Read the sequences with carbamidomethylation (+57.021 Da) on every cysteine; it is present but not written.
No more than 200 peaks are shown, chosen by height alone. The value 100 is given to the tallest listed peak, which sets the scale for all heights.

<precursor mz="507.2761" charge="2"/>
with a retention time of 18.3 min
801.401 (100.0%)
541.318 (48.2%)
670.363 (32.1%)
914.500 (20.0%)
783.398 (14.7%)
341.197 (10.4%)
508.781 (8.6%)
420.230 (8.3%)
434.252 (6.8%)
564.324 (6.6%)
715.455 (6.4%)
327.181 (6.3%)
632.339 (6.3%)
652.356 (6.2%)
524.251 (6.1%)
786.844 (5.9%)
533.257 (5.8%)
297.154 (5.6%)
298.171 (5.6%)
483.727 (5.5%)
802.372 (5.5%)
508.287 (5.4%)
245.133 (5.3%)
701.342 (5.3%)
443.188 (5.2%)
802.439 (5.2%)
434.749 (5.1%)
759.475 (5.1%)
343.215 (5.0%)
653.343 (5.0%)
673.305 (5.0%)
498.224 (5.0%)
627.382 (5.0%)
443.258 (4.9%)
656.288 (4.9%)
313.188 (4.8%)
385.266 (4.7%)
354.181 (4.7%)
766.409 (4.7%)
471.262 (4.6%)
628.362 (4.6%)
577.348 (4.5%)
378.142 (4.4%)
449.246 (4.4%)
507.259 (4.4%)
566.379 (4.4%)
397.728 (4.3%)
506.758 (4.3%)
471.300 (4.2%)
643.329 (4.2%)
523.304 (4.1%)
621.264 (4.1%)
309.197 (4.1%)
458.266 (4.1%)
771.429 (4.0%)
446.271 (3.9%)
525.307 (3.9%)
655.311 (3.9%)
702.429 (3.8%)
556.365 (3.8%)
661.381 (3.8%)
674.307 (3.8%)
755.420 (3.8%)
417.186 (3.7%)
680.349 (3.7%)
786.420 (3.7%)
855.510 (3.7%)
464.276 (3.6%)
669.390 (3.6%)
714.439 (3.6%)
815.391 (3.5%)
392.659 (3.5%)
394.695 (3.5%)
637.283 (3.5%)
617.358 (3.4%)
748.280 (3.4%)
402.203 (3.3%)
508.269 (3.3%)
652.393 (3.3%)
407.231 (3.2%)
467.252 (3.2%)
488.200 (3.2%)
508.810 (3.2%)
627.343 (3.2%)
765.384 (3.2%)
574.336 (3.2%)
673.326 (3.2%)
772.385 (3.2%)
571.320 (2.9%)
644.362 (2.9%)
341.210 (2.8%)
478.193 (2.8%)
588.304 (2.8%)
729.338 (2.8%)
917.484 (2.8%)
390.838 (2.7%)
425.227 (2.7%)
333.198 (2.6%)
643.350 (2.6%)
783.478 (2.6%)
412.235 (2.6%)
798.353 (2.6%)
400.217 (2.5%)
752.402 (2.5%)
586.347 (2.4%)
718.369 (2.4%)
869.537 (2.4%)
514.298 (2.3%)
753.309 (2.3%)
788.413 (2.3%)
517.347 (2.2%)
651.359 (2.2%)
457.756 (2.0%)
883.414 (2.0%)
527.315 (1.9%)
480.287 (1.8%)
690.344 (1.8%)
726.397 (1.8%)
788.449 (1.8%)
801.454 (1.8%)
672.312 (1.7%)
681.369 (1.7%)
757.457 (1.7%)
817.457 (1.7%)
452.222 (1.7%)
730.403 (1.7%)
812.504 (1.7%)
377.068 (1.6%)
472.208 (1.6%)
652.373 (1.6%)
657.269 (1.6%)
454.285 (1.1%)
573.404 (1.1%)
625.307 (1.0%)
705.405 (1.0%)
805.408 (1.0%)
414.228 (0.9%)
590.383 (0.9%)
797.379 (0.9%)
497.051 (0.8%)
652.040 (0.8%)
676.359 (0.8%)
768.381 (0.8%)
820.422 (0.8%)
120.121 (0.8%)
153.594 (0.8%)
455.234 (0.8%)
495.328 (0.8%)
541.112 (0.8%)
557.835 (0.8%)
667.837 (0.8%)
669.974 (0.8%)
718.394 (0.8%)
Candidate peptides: no peptide assigned
Observed mass: 1012.538 Da

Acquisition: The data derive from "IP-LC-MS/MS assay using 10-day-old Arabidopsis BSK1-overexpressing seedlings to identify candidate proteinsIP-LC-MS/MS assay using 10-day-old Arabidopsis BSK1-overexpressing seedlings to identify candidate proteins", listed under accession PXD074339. Sample source (organism): Arabidopsis thaliana. Sample conditions: material: seedlings; time: 10 days; extract: anti-GFP immunoprecipitation. The protein sample was treated with trypsin for digestion. Acquisition details: instrument timsTOF Pro, fragmentation CID.